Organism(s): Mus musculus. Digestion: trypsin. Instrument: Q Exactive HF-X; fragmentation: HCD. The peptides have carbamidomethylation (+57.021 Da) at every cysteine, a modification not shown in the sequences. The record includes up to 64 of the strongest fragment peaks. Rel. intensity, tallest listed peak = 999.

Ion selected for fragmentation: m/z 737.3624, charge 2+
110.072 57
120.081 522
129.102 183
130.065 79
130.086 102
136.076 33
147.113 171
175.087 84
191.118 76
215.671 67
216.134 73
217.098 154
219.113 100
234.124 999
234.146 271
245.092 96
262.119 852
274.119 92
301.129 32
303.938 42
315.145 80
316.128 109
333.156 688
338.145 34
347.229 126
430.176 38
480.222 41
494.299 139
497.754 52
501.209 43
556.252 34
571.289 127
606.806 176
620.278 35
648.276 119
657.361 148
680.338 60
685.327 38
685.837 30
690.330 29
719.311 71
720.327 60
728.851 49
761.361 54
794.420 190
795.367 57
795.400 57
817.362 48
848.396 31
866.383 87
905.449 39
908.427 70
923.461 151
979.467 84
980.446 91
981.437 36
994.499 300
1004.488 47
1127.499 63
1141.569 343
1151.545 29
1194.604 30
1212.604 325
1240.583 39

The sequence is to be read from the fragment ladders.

Precursor m/z 737.3624, charge 2+, neutral mass 1472.710 Da.

Beginning at water plus a proton (19.018), read the y ions from the C-terminus:
y1 147.113: +128.095 = K
y2 234.146: +87.033 = S
y3 347.229: +113.083 = L/I
y4 494.299: +147.070 = F
y5 657.361: +163.062 = Y
y6 794.420: +137.059 = H
y7 923.461: +129.041 = E
y8 994.499: +71.038 = A
y9 1141.569: +147.070 = F
y10 1212.604: +71.035 = A
Step from the last y ion to MH+: 261.11 = a gap that could be F + N

Series: b; read from: N-terminus; start: a proton (1.007):
b2 262.119: +261.112 = a gap that could be F + N
b3 333.156: +71.037 = A
b4 480.222: +147.066 = F
b(n) 817.362: +337.140 = a stretch of undetermined residues
b(n) 1127.499: +310.137 = a gap that could be F + Y
b(n) 1240.583: +113.084 = L/I
Step from the final b ion to the whole peptide (MH+ - H2O): 215.12 = a gap that could be K + S

Together the steps give (261.112 Da)AFAEHYFLSK, with each open stretch written as its mass. Mass does not tell L from I, so L stands for either.

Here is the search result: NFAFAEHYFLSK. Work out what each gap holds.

NF accounts for the 261.112 gap (calc. 261.111).
Calculated mass 1472.709 Da; observed 1472.710 Da.

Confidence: 0.99
Fragment matches:
110.072: H immonium
120.081: F immonium
129.102: y1-H2O
130.086: y1-NH3
136.076: Y immonium
147.113: y1
191.118: internal FA-CO
216.134: y2-H2O
219.113: internal FA
234.124: a2
234.146: y2
245.092: b2-NH3
262.119: b2
301.129: internal HY
315.145: b3-H2O
316.128: b3-NH3
333.156: b3
338.145: internal AEH
347.229: y3
430.176: internal EHY
480.222: b4
494.299: y4
497.754: y8^2
501.209: internal AEHY
571.289: y9^2
606.806: y10^2
657.361: y5
680.338: y11^2
728.851: prec-NH3^2
794.420: y6
817.362: b7
905.449: y7-H2O
923.461: y7
994.499: y8
1127.499: b9
1141.569: y9
1194.604: y10-H2O
1212.604: y10
1240.583: b10